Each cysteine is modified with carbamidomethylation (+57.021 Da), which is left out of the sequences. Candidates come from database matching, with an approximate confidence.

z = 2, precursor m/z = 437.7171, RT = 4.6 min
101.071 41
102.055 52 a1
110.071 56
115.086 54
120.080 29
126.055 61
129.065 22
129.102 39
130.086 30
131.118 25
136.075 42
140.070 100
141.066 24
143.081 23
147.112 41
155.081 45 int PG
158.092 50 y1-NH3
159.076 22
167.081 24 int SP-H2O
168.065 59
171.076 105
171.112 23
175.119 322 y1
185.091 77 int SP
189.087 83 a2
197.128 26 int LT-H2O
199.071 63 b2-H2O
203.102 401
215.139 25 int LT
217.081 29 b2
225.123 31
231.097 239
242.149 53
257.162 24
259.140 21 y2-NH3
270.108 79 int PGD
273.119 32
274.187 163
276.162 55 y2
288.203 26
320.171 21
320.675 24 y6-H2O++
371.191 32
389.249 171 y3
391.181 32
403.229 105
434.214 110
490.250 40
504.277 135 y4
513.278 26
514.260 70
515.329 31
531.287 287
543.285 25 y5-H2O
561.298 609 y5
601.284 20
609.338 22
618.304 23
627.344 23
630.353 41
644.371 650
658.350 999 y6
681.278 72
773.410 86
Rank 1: ESPGDLTR, probability 0.99
Modifications: none | Calculated monoisotopic mass: 873.4192 Da | Precursor error: +0.5 ppm | Intensity explained: 46% | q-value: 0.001
Likely co-fragmented peptide: TELQEVR, charge 2, m/z 437.73; its peaks: b2 231.10, y2 274.19, y3 403.23, y4 531.29, b5 601.28, y5 644.37, y6 773.41

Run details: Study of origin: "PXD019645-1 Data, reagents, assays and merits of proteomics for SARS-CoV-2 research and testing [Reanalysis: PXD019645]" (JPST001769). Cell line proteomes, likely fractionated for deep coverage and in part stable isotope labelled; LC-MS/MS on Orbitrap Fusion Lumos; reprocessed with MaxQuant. Enzyme used for proteolysis: trypsin. Analysis was carried out on Orbitrap Fusion Lumos.